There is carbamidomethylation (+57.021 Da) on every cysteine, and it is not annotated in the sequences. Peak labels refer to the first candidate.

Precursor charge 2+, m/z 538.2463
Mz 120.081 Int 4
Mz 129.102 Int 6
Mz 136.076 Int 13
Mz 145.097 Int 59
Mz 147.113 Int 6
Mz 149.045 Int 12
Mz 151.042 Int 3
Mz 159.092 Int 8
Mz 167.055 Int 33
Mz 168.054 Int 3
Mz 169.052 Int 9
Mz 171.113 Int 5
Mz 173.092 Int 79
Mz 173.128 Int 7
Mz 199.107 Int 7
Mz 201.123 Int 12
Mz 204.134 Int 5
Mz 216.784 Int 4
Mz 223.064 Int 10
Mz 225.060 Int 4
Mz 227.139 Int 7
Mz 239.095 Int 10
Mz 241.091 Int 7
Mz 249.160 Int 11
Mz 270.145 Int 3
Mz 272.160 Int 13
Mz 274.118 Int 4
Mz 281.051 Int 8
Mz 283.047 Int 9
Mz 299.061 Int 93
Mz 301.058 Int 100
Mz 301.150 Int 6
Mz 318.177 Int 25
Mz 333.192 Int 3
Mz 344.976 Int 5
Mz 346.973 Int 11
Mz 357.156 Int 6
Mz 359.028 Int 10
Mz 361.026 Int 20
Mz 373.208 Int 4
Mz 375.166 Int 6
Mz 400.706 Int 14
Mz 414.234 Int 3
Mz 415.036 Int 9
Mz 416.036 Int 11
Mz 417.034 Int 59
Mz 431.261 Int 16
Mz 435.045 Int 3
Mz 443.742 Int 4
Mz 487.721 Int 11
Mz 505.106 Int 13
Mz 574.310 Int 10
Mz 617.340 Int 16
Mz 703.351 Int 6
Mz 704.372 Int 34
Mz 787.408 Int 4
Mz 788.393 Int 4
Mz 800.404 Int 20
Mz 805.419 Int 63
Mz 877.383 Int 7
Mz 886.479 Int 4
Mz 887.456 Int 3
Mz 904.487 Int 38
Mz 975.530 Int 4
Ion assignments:
* 147.113 = y1 +K
* 333.192 = y2 +W
* 877.383 = y7
* 487.721 = y8++ +P
* 199.107 = b2 +TP
* 129.102 = y1-H2O
* 171.113 = a2
* 159.092 = imm W
Sequences that fit: {"TPDADGWWK": "probable"}
Modified residues: none
Theoretical neutral mass: 1074.4771 Da
Mass error: +0.9 ppm
Explained intensity: 5%
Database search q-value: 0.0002
Protein match: Metal-dependent hydrolase, composite domain (A0A0F7SNP5)
Observed mass: 1074.478 Da

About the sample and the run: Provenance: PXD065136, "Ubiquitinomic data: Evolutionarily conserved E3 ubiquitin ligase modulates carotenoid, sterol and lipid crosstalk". Sample source (organism): Phaffia rhodozyma. Recorded for this sample: strain: CBS 6938; material: cells; time: 12 h culture; extract: K-ε-GG ubiquitin remnant peptide enrichment. Enzyme used for proteolysis: trypsin. Spectra were acquired by HCD fragmentation; the instrument was Q Exactive HF-X.